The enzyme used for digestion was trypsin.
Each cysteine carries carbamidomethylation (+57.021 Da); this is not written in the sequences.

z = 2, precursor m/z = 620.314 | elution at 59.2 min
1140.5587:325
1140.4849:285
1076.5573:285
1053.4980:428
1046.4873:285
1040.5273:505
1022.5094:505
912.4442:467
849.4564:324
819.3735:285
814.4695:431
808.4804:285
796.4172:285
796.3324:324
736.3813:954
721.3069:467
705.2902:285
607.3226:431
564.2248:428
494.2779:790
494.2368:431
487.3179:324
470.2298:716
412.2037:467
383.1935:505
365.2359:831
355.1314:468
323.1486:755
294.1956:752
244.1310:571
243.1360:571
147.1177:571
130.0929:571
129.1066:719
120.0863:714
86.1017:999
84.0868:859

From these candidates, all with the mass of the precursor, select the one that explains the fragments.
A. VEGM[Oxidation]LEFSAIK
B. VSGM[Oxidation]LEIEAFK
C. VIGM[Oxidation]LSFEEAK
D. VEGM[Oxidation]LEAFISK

Choice B, VSGM[Oxidation]LEIEAFK. b and y ions matched: 2 for A, 8 for B, 4 for C and 3 for D.

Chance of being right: 0.99
Fragment matches: 147.1177: y1, 244.1310: b3, 494.2779: y4, 607.3226: y5, 736.3813: y6, 849.4564: y7, 1053.4980: y9, 1076.5573: y10-CH4SO, 1140.5587: y10